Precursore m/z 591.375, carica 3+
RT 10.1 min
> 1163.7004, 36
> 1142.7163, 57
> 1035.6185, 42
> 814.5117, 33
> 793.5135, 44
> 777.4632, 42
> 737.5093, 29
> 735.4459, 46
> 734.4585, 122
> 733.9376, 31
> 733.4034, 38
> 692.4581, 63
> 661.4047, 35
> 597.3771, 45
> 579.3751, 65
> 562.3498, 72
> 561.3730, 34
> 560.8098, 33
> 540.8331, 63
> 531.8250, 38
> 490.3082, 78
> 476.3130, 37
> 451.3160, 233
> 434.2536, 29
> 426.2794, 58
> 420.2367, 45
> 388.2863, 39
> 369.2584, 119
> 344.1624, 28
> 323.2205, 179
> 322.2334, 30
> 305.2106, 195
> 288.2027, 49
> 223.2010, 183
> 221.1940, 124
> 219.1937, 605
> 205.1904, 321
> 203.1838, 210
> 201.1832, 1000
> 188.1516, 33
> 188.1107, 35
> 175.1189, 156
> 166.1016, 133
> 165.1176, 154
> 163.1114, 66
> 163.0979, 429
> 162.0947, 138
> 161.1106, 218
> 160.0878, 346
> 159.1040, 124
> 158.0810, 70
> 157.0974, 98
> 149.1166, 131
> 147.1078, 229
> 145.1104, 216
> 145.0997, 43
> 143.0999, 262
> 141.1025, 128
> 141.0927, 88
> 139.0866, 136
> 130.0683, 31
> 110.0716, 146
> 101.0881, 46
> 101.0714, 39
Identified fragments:
101.0714  Q immonium
305.2106  whole tag
369.2584  b1++
426.2794  b2++
451.3160  y1
490.3082  b3++
531.8250  b4-H2O++
540.8331  b4++
562.3498  y2-NH3
579.3751  y2
597.3771  b5++
661.4047  b6++
692.4581  y3
737.5093  b1
793.5135  y4
Peptide: (+304.21)-K(+304.21)NQTLQK(+304.21) (probable, 90%)
Modified residues: an iTRAQ 8-plex tag on the N-terminus, an iTRAQ 8-plex tag on K1 and an iTRAQ 8-plex tag on K7
Elemental formula: C57[13C]21H138N21[15N]3O21
Matched intensity: 15%
Measured neutral mass: 1771.103 Da
Residues the ladder does not order: none

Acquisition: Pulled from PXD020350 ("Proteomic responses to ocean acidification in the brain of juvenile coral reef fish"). Material from Acanthochromis polyacanthus was analysed. Sample details: material: whole brain; time: juvenile, 5 weeks old; extract: protein, tryptic peptides, SCX fractionated; mixed channels: control and elevated CO2 (short-term, long-term, inter-generational) for sensitive and tolerant parental phenotypes. Digested with trypsin. The instrument was Q Exactive HF.